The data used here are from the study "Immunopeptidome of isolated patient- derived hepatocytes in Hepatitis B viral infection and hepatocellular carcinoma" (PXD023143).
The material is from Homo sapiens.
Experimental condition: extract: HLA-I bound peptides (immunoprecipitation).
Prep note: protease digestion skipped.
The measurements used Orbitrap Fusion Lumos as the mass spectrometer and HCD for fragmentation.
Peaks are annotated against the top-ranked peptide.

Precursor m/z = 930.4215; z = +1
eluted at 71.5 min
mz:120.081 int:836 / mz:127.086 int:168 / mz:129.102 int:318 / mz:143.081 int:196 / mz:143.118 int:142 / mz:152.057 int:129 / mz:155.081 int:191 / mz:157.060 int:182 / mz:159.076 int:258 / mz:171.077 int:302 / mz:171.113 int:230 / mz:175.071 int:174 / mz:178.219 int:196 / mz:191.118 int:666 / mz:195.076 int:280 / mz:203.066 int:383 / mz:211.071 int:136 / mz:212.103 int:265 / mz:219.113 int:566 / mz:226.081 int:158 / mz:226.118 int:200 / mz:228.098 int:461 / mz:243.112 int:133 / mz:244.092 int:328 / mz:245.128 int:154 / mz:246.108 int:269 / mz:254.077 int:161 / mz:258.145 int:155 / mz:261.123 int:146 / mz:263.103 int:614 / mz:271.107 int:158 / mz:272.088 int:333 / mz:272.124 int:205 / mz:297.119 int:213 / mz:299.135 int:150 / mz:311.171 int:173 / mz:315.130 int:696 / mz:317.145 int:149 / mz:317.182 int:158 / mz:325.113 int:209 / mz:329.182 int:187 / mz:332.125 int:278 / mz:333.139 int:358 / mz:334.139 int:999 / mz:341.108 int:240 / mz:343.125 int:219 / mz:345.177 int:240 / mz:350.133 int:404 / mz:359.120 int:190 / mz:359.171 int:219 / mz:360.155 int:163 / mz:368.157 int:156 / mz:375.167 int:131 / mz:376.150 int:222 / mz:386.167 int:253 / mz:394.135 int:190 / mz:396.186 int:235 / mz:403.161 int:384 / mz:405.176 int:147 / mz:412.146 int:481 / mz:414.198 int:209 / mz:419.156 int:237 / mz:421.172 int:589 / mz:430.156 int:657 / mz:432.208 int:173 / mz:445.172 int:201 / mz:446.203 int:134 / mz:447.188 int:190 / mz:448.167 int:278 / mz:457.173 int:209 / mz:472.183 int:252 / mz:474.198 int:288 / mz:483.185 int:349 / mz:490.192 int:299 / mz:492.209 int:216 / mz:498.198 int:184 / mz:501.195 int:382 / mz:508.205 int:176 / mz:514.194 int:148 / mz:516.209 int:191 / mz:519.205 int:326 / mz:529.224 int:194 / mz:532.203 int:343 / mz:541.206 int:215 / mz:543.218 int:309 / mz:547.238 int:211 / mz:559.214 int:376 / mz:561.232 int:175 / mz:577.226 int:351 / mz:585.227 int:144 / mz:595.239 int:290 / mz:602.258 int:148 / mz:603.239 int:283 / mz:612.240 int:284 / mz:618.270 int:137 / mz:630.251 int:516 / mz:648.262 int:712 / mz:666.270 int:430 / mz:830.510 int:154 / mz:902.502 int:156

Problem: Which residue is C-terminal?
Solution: Phenylalanine (F)

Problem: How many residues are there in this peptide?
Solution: 9 residues in total.

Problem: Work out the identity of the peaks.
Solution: 219.11 (b2); 334.14 (b3); 421.17 (b4); 508.21 (b5); 595.24 (b6); 666.27 (b7); 403.16 (b4-H2O); 490.19 (b5-H2O); 577.23 (b6-H2O); 648.26 (b7-H2O); 191.12 (a2); 228.10 (int(SSA-H2O)); 246.11 (int(SSA)); 258.15 (int(SAV)); 332.13 (int(FDS-H2O)); 333.14 (int(SSSA)); 345.18 (int(SSAV)); 350.13 (int(FDS)); 120.08 (immonium F)

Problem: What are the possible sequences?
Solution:
* AFDSSSAVF [confident]